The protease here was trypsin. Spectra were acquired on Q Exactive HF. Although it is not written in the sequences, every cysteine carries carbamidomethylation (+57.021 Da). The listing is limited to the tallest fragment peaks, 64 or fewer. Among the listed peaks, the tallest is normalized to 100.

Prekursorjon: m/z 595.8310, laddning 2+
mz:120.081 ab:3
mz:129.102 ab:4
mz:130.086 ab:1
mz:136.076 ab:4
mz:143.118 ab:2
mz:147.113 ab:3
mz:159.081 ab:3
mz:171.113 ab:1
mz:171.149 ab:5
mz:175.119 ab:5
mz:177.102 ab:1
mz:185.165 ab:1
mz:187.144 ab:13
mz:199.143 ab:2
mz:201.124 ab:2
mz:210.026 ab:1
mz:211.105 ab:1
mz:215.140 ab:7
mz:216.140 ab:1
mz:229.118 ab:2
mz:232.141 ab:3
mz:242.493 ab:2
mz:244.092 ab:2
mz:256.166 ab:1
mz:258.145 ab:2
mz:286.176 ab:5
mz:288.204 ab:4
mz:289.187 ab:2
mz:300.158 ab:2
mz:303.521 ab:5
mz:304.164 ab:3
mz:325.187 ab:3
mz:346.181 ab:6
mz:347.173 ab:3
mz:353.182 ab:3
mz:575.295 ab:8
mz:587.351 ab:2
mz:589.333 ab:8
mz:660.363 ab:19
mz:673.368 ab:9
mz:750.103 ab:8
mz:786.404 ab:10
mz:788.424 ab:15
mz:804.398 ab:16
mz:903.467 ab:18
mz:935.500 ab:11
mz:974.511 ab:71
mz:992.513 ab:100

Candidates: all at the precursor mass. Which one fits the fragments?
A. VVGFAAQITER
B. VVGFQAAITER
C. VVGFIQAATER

Answer: B
Matched b and y fragment ions: 8 for A, 10 for B and 7 for C.

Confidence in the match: 99%
Fragment annotation: 175.119: y1; 304.164: y2; 589.333: y5; 660.363: y6; 788.424: y7; 935.500: y8; 992.513: y9; 199.143: b2; 256.166: b3; 673.368: b7; 974.511: y9-H2O; 171.149: a2; 187.144: int(IT-CO); 215.140: int(IT); 286.176: int(AIT); 347.173: int(FQA); 120.081: imm F